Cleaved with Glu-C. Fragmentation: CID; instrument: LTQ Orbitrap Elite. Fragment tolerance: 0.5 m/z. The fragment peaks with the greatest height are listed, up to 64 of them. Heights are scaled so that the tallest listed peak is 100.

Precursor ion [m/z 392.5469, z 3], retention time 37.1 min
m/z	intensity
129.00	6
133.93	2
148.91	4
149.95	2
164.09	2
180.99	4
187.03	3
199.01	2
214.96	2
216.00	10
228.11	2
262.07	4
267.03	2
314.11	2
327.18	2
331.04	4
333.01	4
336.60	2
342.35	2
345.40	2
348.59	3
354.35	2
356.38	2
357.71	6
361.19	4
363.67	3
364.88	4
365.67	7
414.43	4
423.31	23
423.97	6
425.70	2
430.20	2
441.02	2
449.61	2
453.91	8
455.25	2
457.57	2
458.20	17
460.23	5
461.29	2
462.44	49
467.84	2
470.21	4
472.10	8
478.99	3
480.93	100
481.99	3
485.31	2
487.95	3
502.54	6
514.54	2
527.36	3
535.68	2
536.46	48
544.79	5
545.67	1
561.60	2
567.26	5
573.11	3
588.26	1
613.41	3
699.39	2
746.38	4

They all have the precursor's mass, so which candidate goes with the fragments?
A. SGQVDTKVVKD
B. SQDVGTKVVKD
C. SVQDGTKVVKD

SQDVGTKVVKD, listed as B. Per candidate, the matched b and y ions number 9 for A, 15 for B and 12 for C.

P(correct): 99%
Peak assignments: b(2)-NH3 (199.01) | b(2) (216.00) | y(2) (262.07) | b(3) (331.04) | y(3) (361.19) | y(8) 2+ (423.31) | b(4) (430.20) | b(9) 2+ (458.20) | y(4) (460.23) | y(4) M+1 (461.29) | y(9) 2+ (480.93) | y(10) 2+ (544.79) | y(7) (746.38)